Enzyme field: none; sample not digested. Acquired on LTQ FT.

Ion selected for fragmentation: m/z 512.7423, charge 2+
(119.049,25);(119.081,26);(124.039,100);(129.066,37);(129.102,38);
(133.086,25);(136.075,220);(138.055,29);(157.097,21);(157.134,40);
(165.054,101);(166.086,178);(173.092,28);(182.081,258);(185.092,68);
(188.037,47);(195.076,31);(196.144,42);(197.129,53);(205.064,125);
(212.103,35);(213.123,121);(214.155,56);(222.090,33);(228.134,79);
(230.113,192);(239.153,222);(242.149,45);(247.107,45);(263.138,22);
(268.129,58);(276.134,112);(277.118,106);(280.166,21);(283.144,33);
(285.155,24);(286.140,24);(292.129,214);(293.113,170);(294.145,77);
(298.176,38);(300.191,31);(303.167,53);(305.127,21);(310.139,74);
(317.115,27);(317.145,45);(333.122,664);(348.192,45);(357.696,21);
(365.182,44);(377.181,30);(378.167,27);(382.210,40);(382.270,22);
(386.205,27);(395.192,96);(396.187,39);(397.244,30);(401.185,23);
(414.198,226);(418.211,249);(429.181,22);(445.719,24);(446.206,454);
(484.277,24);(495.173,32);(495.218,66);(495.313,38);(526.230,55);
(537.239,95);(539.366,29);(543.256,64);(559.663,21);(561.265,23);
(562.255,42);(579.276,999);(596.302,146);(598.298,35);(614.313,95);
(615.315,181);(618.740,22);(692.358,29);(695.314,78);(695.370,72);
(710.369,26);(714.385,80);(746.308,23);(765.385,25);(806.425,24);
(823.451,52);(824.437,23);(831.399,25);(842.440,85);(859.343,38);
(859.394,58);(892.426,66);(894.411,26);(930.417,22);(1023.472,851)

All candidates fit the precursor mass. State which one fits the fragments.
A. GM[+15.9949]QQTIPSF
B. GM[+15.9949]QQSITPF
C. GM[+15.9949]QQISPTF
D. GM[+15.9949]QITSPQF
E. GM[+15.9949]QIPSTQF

GM[+15.9949]QIPSTQF, listed as E. Number of matched b and y ions: 5 for A, 6 for B, 5 for C, 8 for D and 10 for E.

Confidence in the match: very strong
Assignments: 166.086 y1; 294.145 y2; 395.192 y3; 579.276 y5; 692.358 y6; 205.064 b2; 333.122 b3; 446.206 b4; 543.256 b5; 859.394 b8; 276.134 y2-H2O; 277.118 y2-NH3; 377.181 y3-H2O; 378.167 y3-NH3; 561.265 y5-H2O; 562.255 y5-NH3; 382.210 b4-CH4SO; 429.181 b4-NH3; 526.230 b5-NH3; 305.127 a3; 418.211 a4; 831.399 a8; 268.129 internal PST-H2O; 280.166 internal IPS-H2O; 286.140 internal PST; 298.176 internal IPS; 317.145 internal STQ; 414.198 internal PSTQ